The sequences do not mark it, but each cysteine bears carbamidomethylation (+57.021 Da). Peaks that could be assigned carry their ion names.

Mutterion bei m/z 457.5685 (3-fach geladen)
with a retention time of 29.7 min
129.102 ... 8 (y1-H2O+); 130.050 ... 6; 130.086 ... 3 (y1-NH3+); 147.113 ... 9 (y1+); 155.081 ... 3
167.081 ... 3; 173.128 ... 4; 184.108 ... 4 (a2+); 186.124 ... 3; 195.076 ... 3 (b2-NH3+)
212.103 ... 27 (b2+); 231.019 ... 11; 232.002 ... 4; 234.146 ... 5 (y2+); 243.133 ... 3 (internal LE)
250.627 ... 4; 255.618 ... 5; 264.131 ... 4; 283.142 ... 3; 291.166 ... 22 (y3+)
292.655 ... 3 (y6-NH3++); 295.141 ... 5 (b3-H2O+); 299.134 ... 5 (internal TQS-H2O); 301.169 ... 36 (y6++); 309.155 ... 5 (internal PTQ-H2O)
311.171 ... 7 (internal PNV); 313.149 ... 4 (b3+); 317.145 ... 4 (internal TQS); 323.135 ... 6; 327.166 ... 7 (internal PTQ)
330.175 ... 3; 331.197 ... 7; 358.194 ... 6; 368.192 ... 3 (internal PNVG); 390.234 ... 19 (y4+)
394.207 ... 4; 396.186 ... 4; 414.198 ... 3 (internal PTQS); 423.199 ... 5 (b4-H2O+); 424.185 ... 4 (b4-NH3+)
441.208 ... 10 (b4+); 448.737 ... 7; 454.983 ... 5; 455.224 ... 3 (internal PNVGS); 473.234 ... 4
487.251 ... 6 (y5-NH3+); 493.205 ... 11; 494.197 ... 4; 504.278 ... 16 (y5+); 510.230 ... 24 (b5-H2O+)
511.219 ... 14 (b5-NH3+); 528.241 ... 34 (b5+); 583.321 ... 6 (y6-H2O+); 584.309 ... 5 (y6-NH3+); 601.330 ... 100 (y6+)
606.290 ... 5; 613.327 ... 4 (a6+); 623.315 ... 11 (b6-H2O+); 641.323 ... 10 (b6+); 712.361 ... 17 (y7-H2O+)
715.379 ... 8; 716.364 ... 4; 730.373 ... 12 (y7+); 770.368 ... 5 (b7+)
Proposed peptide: NPTQSLEPNVGSK (high, 99%)
Mass error: -0.1 ppm
Intensity explained: 79%
Backbone bonds with an ion: 11 of 12
Protein: Protein FAM171B (FAM171B, Q6P995)
Location: 480-492
Taxon: Homo sapiens
Order not shown by the fragments: N1-P2

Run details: The sample was obtained from Homo sapiens. The protease here was trypsin. Spectra were acquired by HCD fragmentation.